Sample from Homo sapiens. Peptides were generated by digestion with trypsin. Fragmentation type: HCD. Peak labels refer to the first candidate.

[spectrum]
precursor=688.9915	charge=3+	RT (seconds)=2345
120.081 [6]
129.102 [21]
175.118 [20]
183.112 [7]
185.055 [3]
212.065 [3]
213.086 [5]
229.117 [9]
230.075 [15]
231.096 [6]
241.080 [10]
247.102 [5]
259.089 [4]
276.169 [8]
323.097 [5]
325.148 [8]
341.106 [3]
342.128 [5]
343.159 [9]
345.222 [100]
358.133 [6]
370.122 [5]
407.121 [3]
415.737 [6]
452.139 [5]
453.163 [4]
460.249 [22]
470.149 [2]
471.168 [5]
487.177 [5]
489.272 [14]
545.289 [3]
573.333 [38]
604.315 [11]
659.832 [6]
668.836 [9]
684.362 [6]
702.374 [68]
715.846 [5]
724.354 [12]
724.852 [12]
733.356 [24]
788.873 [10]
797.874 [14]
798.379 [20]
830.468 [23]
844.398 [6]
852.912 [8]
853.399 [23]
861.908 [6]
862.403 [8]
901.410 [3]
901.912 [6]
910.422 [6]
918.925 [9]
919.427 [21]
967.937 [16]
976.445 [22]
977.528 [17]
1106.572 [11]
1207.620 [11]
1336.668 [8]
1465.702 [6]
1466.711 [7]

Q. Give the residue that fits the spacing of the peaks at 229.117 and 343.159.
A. The peaks are 114.042 apart, matching asparagine (N) with residue mass 114.043.

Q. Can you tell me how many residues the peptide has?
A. Number of residues: 17.

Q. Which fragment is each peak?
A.
- y1 +R, 175.12
- y3 +GL, 345.22
- y4 +D, 460.25
- y5 +L, 573.33
- y6 +E, 702.37
- y7 +K, 830.47
- y7++, 415.74
- y8 +F, 977.53
- y8++, 489.27
- y9 +E, 1106.57
- y10 +T, 1207.62
- y10++, 604.32
- y11 +E, 1336.67
- y11++, 668.84
- y12 +E, 1465.70
- y12++, 733.36
- y13++ +E, 797.87
- y14++ +Q, 861.91
- y15++ +N, 918.93
- y16++ +N(deam), 976.45
- b2 +LN(deam), 229.12
- b3 +N, 343.16
- y6-H2O, 684.36
- y11-H2O++, 659.83
- y12-H2O++, 724.35
- y13-H2O++, 788.87
- y14-NH3++, 853.40
- y15-NH3++, 910.42
- y16-NH3++, 967.94
- b3-H2O, 325.15
- ET-H2O internal, 213.09
- N(deam)N internal, 230.08
- ET internal, 231.10
- EE-H2O internal, 241.08
- EE internal, 259.09
- FK internal, 276.17
- N(deam)NQ internal, 358.13
- N(deam)NQE internal, 487.18
- imm F, 120.08
- y12-H2O++ isotope, 724.85
- y13++ isotope, 798.38
- y14++ isotope, 862.40
- y12 isotope, 1466.71

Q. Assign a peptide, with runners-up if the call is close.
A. LN(deam)NQEEETEFKELDGLR (high, 95%)